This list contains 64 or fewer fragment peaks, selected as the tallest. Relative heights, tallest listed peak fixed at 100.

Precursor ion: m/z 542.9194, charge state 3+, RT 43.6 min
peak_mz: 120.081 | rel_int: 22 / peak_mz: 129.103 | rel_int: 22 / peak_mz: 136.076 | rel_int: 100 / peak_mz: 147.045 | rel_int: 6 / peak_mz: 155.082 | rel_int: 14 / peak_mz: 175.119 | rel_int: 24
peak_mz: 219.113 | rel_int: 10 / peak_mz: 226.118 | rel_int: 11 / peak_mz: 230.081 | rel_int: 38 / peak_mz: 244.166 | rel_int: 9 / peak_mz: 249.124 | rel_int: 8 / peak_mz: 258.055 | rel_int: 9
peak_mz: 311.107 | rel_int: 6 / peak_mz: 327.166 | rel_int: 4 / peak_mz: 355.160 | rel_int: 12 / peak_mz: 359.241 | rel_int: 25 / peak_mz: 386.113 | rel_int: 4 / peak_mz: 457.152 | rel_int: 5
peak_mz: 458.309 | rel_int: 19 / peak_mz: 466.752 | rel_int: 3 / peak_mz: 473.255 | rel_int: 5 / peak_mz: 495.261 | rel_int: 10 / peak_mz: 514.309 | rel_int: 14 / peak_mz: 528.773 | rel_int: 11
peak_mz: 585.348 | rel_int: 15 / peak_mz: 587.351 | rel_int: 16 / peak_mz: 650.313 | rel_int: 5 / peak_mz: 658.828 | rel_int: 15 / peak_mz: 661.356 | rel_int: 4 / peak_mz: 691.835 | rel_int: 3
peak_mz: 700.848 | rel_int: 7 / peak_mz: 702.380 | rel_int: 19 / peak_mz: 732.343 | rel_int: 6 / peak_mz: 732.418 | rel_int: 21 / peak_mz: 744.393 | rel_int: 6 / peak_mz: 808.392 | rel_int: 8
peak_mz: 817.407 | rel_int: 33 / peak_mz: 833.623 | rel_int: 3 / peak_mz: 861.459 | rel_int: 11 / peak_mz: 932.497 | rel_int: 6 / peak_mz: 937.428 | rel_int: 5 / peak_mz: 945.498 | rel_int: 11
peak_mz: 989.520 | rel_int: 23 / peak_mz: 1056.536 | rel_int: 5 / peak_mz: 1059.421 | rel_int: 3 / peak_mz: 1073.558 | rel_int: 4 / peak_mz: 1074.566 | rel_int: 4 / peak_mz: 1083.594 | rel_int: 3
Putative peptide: YM(ox)NEQKDDEVAIR (0.99)
Modifications: oxidation on M2 | Elemental formula: C67H107N19O26S | Mass error: +0.5 ppm | Protein's organism: Homo sapiens | Measured neutral mass: 1625.736 Da
Fragment ions: 136.076 (imm(Y)), 175.119 (y1), 311.107 (b2), 359.241 (y3), 458.309 (y4), 473.255 (y8^2), 528.773 (y9-NH3^2), 587.351 (y5), 650.313 (y11-NH3^2), 658.828 (y11^2), 702.380 (y6), 732.343 (y12^2), 817.407 (y7), 945.498 (y8), 1056.536 (y9-NH3), 1073.558 (y9), 1074.566 (y9+i)

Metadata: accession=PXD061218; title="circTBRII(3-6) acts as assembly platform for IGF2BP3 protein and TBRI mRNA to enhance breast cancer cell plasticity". Sample from Homo sapiens. Recorded for this sample: strain: MDA-MB-231; material: cell lysate; extract: RNA pull-down with biotinylated antisense probe, on-bead tryptic digest. Proteins were proteolysed with trypsin. Run on Orbitrap Exploris 480, fragmented with HCD.